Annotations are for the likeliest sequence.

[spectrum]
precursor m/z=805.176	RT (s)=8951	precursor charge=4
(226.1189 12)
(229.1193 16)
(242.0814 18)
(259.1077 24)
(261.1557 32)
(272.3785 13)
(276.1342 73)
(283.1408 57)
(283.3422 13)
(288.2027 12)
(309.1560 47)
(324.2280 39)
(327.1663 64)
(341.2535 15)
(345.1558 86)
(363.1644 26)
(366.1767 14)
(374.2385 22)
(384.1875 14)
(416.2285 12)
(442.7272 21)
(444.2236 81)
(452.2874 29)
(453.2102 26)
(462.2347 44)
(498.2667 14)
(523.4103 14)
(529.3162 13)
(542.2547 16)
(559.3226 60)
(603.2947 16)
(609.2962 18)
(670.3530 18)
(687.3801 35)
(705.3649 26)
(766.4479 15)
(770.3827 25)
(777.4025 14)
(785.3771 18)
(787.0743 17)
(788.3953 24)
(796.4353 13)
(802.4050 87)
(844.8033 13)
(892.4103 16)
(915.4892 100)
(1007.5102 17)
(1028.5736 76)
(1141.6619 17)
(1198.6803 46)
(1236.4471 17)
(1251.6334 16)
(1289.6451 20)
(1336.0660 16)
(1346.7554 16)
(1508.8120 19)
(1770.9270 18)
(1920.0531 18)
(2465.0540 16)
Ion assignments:
  261.16 y2 +NK
  374.24 y3 +L
  559.32 y5 +GQ
  687.38 y6 +Q
  802.41 y7 +D
  915.49 y8 +L
  1028.57 y9 +L
  1141.66 y10 +I
  1198.68 y11 +G
  1508.81 y13 +YF
  276.13 b2 +FQ
  363.16 b3 +S
  462.23 b4 +V
  788.40 b7 +PTQ
  670.35 y6-NH3
  785.38 y7-NH3
  259.11 b2-NH3
  345.16 b3-H2O
  444.22 b4-H2O
  770.38 b7-H2O
  226.12 internal QP
  229.12 internal LD
  283.14 internal QPG
  309.16 internal PTQ-H2O
  324.23 internal PLL
  327.17 internal PTQ
  384.19 internal TQPG
  452.29 internal PLLQ
  609.30 internal PTQPGQ
Peptide matches:
* FQSVPTQPGQTSPLLQYFGILLDQGQLNK (confidence 99%)
Mods: none
Formula: C147H229N37O44
Backbone bonds with an ion: 14 of 28
Protein: Clathrin heavy chain (cltca, A0A8P4G7Q3)
Position in protein: 401-429
Organism: Dicentrarchus labrax
Neutral mass: 3216.675 Da
Residues whose order the peaks leave open: F1-Q2, P5-Q7, P8-Q16, Y17-F18, G25-Q26, N28-K29

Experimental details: The sample comes from Dicentrarchus labrax. Sample details: material: liver; time: 85 days of feeding. Enzymatic digestion was performed using trypsin. Mass spectrometer: Q Exactive.